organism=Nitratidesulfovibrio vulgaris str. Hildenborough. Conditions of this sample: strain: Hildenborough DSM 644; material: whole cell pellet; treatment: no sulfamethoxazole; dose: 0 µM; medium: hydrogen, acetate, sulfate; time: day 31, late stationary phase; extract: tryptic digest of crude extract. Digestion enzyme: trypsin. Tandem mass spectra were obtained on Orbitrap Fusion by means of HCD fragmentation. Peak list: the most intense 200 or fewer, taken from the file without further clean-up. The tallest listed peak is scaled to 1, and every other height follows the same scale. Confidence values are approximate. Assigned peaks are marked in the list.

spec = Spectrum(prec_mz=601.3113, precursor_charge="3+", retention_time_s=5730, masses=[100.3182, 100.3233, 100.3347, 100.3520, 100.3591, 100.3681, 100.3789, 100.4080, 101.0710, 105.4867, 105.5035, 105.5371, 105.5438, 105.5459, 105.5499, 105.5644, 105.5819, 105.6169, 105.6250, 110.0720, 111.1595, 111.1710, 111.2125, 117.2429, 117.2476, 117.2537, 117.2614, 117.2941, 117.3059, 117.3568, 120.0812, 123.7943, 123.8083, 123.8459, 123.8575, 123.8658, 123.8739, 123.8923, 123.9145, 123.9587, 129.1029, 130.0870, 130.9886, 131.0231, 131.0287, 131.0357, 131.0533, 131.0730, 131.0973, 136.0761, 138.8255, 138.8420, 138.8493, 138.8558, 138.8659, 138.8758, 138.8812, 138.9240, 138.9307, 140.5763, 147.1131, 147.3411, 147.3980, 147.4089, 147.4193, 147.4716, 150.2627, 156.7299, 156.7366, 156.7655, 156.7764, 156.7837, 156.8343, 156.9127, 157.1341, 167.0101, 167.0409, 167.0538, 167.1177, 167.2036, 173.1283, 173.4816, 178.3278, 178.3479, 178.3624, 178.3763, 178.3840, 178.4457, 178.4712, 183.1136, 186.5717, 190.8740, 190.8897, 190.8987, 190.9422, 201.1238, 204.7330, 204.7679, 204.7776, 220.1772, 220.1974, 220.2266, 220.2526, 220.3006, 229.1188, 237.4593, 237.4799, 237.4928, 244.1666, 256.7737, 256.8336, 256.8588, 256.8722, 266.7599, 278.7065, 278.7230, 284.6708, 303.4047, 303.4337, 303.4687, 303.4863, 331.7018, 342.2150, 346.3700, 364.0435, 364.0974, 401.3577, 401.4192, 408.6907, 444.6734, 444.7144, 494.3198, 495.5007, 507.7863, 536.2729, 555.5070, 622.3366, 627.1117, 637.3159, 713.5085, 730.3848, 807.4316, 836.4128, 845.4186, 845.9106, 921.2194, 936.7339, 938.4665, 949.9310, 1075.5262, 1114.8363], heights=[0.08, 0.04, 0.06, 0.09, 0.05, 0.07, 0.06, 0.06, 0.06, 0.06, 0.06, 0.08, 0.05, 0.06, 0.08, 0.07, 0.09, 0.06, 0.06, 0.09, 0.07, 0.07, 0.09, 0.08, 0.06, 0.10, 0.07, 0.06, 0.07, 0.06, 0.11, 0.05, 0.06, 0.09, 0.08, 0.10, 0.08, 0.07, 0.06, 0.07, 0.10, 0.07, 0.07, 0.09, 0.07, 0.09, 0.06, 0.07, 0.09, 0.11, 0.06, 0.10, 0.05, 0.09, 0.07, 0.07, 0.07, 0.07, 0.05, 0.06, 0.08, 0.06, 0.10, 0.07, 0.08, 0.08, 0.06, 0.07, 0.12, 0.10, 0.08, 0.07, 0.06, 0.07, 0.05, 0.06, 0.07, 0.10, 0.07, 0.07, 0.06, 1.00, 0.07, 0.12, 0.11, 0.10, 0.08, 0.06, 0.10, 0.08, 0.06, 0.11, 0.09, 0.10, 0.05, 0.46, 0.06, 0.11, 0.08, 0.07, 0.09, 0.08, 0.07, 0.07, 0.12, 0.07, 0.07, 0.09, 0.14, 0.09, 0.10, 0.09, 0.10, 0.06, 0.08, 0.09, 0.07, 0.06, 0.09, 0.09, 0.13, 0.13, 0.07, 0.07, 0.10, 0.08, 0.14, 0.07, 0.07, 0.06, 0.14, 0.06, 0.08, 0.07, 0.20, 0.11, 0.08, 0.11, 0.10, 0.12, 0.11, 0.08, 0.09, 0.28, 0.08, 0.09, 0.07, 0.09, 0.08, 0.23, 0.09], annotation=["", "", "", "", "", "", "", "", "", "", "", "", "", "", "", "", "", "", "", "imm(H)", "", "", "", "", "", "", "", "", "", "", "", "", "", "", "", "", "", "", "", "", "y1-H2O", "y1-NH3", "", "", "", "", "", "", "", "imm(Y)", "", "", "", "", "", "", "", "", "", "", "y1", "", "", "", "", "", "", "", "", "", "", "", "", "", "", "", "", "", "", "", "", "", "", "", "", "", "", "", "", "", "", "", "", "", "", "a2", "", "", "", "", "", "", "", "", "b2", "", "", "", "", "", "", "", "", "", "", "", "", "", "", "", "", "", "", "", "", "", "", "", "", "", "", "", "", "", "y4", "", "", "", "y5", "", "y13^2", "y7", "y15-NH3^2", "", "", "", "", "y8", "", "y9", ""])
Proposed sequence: LDNGLTLHMAVTPYEK
Conf.: near certain, 99%
Elemental formula: C80H128N20O25S
Precursor mass error: +2.2 ppm
Share of listed intensity explained: 14%
Protein's organism: Nitratidesulfovibrio vulgaris